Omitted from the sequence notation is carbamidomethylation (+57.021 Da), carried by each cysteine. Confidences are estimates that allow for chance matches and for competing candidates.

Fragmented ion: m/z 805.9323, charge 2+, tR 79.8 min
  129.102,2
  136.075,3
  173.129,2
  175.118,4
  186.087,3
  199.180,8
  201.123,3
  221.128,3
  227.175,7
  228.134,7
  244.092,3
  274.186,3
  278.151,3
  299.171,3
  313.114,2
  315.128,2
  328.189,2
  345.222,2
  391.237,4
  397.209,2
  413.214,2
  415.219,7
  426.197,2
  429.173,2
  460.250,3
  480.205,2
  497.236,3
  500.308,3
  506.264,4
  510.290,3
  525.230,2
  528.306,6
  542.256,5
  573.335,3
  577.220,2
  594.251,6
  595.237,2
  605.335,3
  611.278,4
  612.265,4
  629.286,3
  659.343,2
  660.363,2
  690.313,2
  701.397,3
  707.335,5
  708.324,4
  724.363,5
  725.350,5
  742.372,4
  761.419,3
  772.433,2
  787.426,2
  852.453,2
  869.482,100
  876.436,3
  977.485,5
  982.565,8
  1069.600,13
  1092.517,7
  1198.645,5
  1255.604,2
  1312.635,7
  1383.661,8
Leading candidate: LNANESIPAGAIGEVR
Conf.: very high, 99%
Mods: none
Molecular formula: C68H115N21O24
Matched intensity: 61%
Peak identities:
  173.129 internal-SI-CO
  175.118 y1
  186.087 internal-NA
  201.123 internal-SI
  228.134 b2
  244.092 internal-NE
  274.186 y2
  299.171 b3
  315.128 internal-ANE
  413.214 b4
  429.173 internal-NANE
  460.250 y4
  525.230 b5-NH3
  542.256 b5
  573.335 y5
  611.278 b6-H2O
  612.265 b6-NH3
  629.286 b6
  701.397 y7
  724.363 b7-H2O
  725.350 b7-NH3
  742.372 b7
  772.433 y8
  852.453 y9-NH3
  869.482 y9
  982.565 y10
  1069.600 y11
  1198.645 y12

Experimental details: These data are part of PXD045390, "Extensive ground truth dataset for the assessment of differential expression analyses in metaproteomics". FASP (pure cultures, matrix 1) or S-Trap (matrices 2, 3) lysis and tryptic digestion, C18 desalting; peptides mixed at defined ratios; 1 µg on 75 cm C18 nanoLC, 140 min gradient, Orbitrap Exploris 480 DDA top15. enzyme=trypsin. The mass spectrometer used was Orbitrap Exploris 480, with HCD as the fragmentation method.